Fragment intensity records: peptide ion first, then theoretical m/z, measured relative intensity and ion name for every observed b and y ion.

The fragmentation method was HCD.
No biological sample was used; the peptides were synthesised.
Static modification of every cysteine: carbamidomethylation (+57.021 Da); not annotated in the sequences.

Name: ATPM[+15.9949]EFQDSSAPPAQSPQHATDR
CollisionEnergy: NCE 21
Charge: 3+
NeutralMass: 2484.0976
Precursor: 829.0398
mz_array: [173.092, 456.220, 652.821, 688.339, 775.371, 832.885, 896.914, 970.448, 1034.970, 1157.014, 1181.478]
intensity_array: [17, 8, 100, 17, 33, 25, 25, 25, 17, 67, 8]
ion: ["b2", "y8 2+", "y12 2+", "y13 2+", "y15 2+", "y16 2+", "y17 2+", "y18 2+", "y19 2+", "y21 2+", "b11"]

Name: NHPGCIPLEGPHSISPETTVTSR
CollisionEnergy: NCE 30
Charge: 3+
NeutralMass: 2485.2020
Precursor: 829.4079
mz_array: [175.119, 252.109, 349.162, 363.199, 655.309, 657.836, 664.362, 679.298, 698.825, 706.362, 734.873, 755.367, 798.883, 799.394, 890.458, 904.463, 961.005, 977.490, 1018.477, 1041.020, 1069.531, 1075.499, 1090.574, 1118.057, 1177.606, 1314.665, 1411.718, 1468.739, 1807.918]
intensity_array: [2, 77, 2, 1, 5, 2, 2, 3, 6, 2, 7, 3, 5, 4, 16, 26, 3, 19, 4, 3, 9, 2, 6, 100, 9, 1, 2, 5, 3]
ion: ["y1", "b2", "b3", "y3", "b12 2+", "y12 2+", "y6", "b6", "b13 2+", "y13 2+", "y14 2+", "b14 2+", "b15 2+", "y15 2+", "y8", "y17 2+", "y18 2+", "y9", "b9", "y19 2+", "y20 2+", "b10", "y10", "y21 2+", "y11", "y12", "y13", "y14", "y17"]

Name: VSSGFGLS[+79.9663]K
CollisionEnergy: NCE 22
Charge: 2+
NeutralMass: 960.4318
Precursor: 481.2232
mz_array: [147.113, 187.108, 314.111, 331.161, 388.173, 431.689, 478.230, 484.217, 631.285, 688.307, 775.339, 862.371]
intensity_array: [4, 69, 3, 2, 7, 5, 3, 10, 7, 17, 100, 62]
ion: ["y1", "b2", "y2", "b4", "y7 2+", "y8 2+", "b5", "y4", "y5", "y6", "y7", "y8"]

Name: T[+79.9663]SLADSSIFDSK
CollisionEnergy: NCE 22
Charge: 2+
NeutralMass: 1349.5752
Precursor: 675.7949
mz_array: [147.113, 234.145, 269.053, 349.172, 382.137, 453.174, 496.240, 541.772, 585.288, 609.324, 696.356, 783.388, 898.415, 969.452, 1082.536, 1169.568]
intensity_array: [6, 23, 5, 22, 40, 7, 37, 19, 6, 15, 26, 42, 65, 100, 20, 15]
ion: ["y1", "y2", "b2", "y3", "b3", "b4", "y4", "y10 2+", "y11 2+", "y5", "y6", "y7", "y8", "y9", "y10", "y11"]

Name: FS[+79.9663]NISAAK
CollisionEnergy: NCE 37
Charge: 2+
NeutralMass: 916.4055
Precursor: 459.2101
mz_array: [147.113, 218.150, 289.187, 315.074, 376.219, 489.303, 603.346, 770.344]
intensity_array: [47, 57, 53, 3, 100, 20, 9, 2]
ion: ["y1", "y2", "y3", "b2", "y4", "y5", "y6", "y7"]

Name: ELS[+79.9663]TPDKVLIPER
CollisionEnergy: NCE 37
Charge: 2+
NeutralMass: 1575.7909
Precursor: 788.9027
mz_array: [175.119, 243.134, 304.162, 401.214, 427.777, 514.298, 533.816, 584.340, 627.382, 726.451, 854.546, 969.573, 1066.625, 1167.673]
intensity_array: [42, 3, 4, 87, 5, 31, 14, 9, 73, 62, 46, 26, 100, 13]
ion: ["y1", "b2", "y2", "y3", "y7 2+", "y4", "y9 2+", "y10 2+", "y5", "y6", "y7", "y8", "y9", "y10"]

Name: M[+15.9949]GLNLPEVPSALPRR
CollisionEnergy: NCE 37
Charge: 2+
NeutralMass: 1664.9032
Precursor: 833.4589
mz_array: [175.119, 205.064, 318.148, 398.743, 428.273, 432.191, 448.277, 545.275, 561.325, 617.867, 674.888, 731.430, 759.941, 796.479, 895.547, 1024.590, 1121.643, 1234.727, 1348.770]
intensity_array: [60, 25, 42, 13, 16, 43, 24, 27, 65, 22, 10, 9, 27, 58, 27, 4, 100, 9, 4]
ion: ["y1", "b2", "b3", "y7 2+", "y3", "b4", "y8 2+", "b5", "y10 2+", "y11 2+", "y12 2+", "y13 2+", "y14 2+", "y7", "y8", "y9", "y10", "y11", "y12"]

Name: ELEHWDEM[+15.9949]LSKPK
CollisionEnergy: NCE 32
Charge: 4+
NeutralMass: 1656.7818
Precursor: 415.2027
mz_array: [147.113, 230.150, 243.134, 244.166, 286.692, 348.161, 360.210, 372.261, 429.545, 459.293, 472.559, 482.244, 572.377, 575.284, 719.412, 810.342, 848.455, 939.384, 963.482]
intensity_array: [16, 4, 3, 100, 4, 1, 5, 15, 3, 63, 2, 4, 39, 4, 3, 3, 1, 1, 2]
ion: ["y1", "y4 2+", "b2", "y2", "y5 2+", "b5 2+", "y6 2+", "y3", "y10 3+", "y4", "y11 3+", "y8 2+", "y5", "y9 2+", "y6", "b6", "y7", "b7", "y8"]